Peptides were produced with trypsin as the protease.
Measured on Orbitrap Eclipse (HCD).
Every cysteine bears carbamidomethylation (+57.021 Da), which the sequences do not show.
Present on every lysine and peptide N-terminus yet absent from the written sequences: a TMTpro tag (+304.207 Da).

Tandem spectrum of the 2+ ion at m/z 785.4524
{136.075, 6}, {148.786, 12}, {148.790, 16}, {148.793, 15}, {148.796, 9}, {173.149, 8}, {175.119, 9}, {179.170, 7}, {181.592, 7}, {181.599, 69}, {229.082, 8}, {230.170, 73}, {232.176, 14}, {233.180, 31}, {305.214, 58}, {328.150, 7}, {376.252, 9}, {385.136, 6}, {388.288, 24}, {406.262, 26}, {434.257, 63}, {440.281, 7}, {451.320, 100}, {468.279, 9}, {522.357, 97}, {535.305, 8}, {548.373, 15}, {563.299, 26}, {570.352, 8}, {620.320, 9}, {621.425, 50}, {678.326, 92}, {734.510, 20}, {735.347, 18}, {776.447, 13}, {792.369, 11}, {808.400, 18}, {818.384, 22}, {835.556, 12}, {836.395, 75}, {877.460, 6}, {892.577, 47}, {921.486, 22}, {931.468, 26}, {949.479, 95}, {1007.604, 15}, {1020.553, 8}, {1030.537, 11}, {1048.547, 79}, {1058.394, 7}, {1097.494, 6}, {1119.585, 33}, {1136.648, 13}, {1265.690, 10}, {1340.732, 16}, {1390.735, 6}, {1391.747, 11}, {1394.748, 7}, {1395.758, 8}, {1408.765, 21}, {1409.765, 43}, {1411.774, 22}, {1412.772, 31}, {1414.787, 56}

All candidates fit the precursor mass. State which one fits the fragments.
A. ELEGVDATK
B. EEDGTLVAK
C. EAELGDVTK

Answer: B

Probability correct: 99%
Annotated peaks: [(451.320, "y1"), (522.357, "y2"), (949.479, "b6"), (678.326, "b3"), (1048.547, "b7"), (836.395, "b5"), (434.257, "b1"), (305.214, "whole tag"), (621.425, "y3"), (892.577, "y6"), (1119.585, "b8"), (563.299, "b2"), (406.262, "a1"), (931.468, "b6-H2O"), (921.486, "a6"), (818.384, "b5-H2O"), (734.510, "y4"), (808.400, "a5"), (735.347, "b4"), (1007.604, "y7"), (776.447, "prec-H2O^2+"), (1136.648, "y8"), (835.556, "y5"), (1030.537, "b7-H2O"), (1020.553, "a7"), (535.305, "a2")]